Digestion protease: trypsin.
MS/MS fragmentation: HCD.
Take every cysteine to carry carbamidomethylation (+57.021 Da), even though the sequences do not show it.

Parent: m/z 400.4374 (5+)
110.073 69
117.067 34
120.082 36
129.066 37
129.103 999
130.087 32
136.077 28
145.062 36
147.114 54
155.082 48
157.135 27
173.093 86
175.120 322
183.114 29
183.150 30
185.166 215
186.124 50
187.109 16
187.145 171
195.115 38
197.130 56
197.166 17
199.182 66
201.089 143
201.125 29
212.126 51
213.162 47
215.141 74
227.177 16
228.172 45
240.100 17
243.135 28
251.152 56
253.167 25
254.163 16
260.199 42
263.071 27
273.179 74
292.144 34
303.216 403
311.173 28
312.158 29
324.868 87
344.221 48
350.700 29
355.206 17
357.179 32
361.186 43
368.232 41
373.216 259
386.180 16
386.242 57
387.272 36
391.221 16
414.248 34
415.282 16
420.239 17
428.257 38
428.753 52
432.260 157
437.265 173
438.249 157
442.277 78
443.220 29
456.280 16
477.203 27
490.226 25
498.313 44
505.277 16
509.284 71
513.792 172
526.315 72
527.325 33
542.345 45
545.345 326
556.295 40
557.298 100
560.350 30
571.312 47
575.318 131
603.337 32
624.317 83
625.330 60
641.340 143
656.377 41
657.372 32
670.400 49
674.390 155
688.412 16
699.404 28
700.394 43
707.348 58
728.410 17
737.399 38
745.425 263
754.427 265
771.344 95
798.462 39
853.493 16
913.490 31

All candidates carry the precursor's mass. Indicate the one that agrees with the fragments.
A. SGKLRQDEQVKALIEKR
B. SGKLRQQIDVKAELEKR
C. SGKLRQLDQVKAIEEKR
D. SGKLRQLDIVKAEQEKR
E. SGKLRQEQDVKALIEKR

Answer: B

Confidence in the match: secure, 99%
Annotated peaks: {"175.120": "y1", "303.216": "y2", "432.260": "y3", "545.345": "y4", "273.179": "y4^2+", "674.390": "y5", "745.425": "y6", "373.216": "y6^2+", "437.265": "y7^2+", "324.868": "y8^3+", "145.062": "b2", "386.242": "b4", "542.345": "b5", "670.400": "b6", "798.462": "b7", "456.280": "b8^2+", "513.792": "b9^2+", "414.248": "y3-H2O", "656.377": "y5-H2O", "428.257": "y7-H2O^2+", "428.753": "y7-NH3^2+", "368.232": "b4-H2O", "391.221": "b7-NH3^2+", "505.277": "b9-NH3^2+", "117.067": "a2", "357.179": "QID internal", "443.220": "AELE internal", "526.315": "LRQQ internal"}